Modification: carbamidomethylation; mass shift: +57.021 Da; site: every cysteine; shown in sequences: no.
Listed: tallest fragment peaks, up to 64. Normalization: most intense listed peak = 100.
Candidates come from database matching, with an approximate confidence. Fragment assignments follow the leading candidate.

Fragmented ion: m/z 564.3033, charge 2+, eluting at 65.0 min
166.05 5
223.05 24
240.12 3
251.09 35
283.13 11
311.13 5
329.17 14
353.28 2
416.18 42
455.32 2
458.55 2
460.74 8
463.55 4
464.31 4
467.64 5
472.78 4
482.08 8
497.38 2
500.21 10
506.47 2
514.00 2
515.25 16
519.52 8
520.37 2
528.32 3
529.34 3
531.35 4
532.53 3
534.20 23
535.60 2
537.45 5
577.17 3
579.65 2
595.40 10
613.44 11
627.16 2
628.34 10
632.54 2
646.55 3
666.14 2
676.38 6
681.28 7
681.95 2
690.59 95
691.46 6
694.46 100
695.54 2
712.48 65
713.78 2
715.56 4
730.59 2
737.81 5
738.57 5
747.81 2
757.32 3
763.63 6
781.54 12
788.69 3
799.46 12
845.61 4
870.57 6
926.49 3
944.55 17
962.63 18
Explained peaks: 166.05 -> y1 +F, 329.17 -> y2 +Y, 416.18 -> y3 +S, 515.25 -> y4 +V, 628.34 -> y5 +L, 757.32 -> y6 +E, 870.57 -> y7 +L, 500.21 -> b4, 251.09 -> b4^2, 613.44 -> b5 +L, 712.48 -> b6 +V, 799.46 -> b7 +S, 962.63 -> b8 +Y, 311.13 -> y2-H2O, 240.12 -> b2-H2O, 353.28 -> b3-H2O, 595.40 -> b5-H2O, 694.46 -> b6-H2O, 781.54 -> b7-H2O, 944.55 -> b8-H2O
Peptide call: EKLELVSYF, probability 0.99
Precursor error: +0.9 ppm | Share of listed intensity explained: 57% | Source protein: 2',3'-cyclic-nucleotide 3'-phosphodiesterase (Cnp, P16330) | Location: 233-241 | Precursor neutral mass: 1126.592 Da | Residues the ladder does not order: E1-K2

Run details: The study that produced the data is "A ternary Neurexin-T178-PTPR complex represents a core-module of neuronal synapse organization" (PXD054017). The study covers Mus musculus and Rattus norvegicus. Conditions of this sample: material: brain membrane fraction; treatment: affinity purification with anti-NRX1-3; method: Orbitrap Elite, CID top10. Peptides were generated by digestion with trypsin. The fragment scans are low resolution (about ±0.5 m/z).